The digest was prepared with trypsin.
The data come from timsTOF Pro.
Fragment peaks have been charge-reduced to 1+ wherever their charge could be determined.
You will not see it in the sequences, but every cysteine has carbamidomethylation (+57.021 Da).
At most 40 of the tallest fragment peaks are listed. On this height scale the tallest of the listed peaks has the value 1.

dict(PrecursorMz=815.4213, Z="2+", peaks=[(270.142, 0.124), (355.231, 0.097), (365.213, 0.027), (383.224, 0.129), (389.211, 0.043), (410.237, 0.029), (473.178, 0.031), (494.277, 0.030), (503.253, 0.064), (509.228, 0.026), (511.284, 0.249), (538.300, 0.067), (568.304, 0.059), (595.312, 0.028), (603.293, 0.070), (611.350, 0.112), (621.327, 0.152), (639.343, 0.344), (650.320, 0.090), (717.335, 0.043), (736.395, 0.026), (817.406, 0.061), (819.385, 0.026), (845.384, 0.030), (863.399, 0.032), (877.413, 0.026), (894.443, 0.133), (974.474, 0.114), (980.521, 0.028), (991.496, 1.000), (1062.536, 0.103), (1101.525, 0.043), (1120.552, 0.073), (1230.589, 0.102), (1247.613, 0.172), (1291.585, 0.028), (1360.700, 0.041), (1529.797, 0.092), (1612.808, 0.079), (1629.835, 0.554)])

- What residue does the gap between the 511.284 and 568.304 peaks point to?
  A residue mass of 57.021, that of glycine (G), matches the observed gap of 57.020.

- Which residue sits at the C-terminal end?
  K = lysine.

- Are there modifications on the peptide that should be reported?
  The answer is no.

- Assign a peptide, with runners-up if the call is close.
  TPAIQGAPPFFNNQK - firm

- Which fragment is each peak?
  270.142,b3
355.231,a4
365.213,b4-H2O
383.224,b4
389.211,y3
410.237,PAIQ internal
503.253,y4
511.284,b5
568.304,b6
603.293,PPFFN internal
611.350,a7
621.327,b7-H2O
639.343,b7
650.320,y5
717.335,PPFFNN internal
736.395,b8
877.413,y7-NH3
894.443,y7
974.474,y8-NH3
980.521,b10
991.496,y8
1062.536,y9
1230.589,y11-NH3
1247.613,y11
1360.700,y12
1629.835,precursor

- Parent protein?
  Serine (or cysteine) peptidase inhibitor, clade A (alpha-1 antiproteinase, antitrypsin), member 16 (Serpina16, D3Z660), residues 35 to 49.

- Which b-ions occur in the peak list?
  b3, b4, b5, b6, b7, b8 and b10.

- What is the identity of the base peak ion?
  m/z 991.496 is labelled y8, which refers to the last 8 residues (PPFFNNQK), charge 1+.

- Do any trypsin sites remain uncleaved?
  No missed sites.